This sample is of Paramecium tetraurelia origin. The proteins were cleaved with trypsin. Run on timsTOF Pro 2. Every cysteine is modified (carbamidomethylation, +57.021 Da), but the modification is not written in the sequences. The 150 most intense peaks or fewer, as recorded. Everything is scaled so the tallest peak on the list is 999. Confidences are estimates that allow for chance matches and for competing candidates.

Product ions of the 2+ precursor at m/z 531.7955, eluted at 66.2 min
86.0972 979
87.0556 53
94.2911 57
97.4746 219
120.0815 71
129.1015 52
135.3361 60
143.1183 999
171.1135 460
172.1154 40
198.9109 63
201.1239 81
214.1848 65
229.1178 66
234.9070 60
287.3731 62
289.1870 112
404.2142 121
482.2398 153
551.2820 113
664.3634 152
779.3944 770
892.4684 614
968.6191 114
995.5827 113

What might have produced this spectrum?
1. AVIDIFDAAK (confidence 99%)

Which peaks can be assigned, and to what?
Imm-L/I at 86.10; Imm-F at 120.08; y1-18 at 129.10; a2 at 143.12; b2 at 171.11; b2 13C at 172.12; y2-17 at 201.12; internal-ID at 229.12; y3 at 289.19; y4 at 404.21; y5 at 551.28; y6 at 664.36; y7 at 779.39

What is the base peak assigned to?
The peak at m/z 143.1183 is assigned to a2, which represents the first 2 residues (AV), charge 1+, minus CO.

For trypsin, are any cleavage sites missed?
No, none.

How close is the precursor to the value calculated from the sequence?
m/z calculated: 531.7951. Resulting error: +0.7 ppm.

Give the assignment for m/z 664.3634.
What appears at m/z 664.3634 is y6, namely the last 6 residues (IFDAAK), charge 1+.